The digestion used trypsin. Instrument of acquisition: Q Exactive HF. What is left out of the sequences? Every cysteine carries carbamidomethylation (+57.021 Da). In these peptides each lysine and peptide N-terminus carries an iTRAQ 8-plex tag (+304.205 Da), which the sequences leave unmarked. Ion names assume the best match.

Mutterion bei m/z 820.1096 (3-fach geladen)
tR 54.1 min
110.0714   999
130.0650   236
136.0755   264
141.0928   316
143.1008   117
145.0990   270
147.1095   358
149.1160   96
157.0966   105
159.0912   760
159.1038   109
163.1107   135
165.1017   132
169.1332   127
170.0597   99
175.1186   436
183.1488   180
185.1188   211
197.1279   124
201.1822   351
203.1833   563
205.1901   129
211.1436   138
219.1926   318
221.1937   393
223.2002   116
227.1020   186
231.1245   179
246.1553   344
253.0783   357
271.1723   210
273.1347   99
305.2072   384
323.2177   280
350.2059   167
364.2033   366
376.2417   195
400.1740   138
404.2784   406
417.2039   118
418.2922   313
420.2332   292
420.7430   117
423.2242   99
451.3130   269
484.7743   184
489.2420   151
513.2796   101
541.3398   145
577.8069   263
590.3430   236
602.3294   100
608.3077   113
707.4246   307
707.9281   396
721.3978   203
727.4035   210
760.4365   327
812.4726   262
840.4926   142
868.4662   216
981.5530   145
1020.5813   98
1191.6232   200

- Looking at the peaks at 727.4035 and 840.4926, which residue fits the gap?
  The spacing comes out at 113.0891. That corresponds to leucine or isoleucine (L/I), residue mass 113.0841.

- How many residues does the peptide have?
  19 amino acid residues.

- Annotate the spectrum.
  110.07,immonium H
175.12,y1
364.20,b4²⁺
760.44,y6
418.29,b1
577.81,b8²⁺
590.34,b3
727.40,b4
1191.62,y10
484.77,b6²⁺
840.49,b5
420.74,b5²⁺
513.28,b7²⁺

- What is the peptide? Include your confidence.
  - LGDHLQGELGTCLPIFLDR: near certain